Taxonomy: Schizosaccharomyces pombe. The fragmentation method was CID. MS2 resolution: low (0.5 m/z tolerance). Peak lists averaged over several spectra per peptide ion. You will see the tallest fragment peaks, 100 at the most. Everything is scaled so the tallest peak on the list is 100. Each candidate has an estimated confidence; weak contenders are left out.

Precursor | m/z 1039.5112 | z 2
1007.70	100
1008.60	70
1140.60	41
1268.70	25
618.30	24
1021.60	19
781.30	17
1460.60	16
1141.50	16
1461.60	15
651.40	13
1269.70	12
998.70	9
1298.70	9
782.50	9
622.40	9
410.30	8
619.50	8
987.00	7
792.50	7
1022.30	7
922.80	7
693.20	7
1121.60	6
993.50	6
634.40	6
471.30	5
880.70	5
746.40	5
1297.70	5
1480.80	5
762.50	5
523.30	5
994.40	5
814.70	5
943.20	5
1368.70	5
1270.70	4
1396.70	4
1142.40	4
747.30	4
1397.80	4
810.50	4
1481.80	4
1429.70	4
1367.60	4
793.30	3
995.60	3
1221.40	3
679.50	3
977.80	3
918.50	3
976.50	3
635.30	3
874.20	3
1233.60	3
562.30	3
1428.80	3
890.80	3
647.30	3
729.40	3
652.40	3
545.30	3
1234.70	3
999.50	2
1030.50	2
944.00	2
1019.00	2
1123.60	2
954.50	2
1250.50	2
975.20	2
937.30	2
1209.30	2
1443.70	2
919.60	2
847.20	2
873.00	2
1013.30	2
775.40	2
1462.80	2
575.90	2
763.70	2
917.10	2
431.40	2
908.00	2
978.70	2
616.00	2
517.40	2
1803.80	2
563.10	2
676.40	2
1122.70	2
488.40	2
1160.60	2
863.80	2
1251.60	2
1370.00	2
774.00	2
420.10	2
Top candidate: SFSEM(ox)LVKPYVYPTSGKE, probability 0.99
Modified residues: oxidation on M5; Elemental formula: C95H144N20O30S; Theoretical neutral mass: 2077.0078 Da; Explained intensity: 30%; Backbone bonds with an ion: 6 of 17; From protein: ATPase get3 (get3, Q9P7F8)
Matched peaks:
1140.60  y10
1268.70  y11
618.30  y6
781.30  y7
1460.60  b12
1141.50  y10 13C
1461.60  b12 13C
1269.70  y11 13C
792.50  b7-H2O
693.20  b6-H2O
1297.70  b11
1480.80  y13
810.50  b7
1481.80  y13 13C
1367.60  y12
1123.60  y10-NH3
1443.70  b12-NH3